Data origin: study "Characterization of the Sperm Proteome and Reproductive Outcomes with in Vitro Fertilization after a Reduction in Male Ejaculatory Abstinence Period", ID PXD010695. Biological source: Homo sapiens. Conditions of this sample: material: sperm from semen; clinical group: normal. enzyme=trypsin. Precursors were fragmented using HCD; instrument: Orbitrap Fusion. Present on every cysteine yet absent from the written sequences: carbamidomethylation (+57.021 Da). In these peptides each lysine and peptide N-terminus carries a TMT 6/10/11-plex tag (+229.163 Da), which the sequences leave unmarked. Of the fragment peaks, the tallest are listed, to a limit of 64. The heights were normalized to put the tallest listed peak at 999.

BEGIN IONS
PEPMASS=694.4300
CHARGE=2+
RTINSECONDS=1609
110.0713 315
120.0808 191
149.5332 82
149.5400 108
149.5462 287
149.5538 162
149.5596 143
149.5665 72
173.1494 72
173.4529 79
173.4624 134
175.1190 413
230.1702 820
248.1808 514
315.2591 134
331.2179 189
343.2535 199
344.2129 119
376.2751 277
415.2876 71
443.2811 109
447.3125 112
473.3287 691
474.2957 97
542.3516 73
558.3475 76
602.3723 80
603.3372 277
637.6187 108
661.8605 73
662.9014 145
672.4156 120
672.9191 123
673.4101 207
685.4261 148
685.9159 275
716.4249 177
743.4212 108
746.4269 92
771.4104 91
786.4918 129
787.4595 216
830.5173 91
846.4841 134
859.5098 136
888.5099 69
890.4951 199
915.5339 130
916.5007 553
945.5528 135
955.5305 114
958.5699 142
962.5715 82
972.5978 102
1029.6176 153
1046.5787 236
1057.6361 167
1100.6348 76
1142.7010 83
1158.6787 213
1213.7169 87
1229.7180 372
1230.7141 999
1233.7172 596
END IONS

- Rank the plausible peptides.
  TVQTSLLGLAR [very strong, 99%]

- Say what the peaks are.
  175.1190 is y1 | 230.1702 is intact tag | 331.2179 is b1 | 558.3475 is b3 | 685.4261 is precursor-H2O²⁺ | 685.9159 is precursor-NH3²⁺ | 746.4269 is b5 | 830.5173 is y8 | 859.5098 is b6 | 958.5699 is y9 | 972.5978 is b7 | 1029.6176 is b8 | 1057.6361 is y10 | 1142.7010 is b9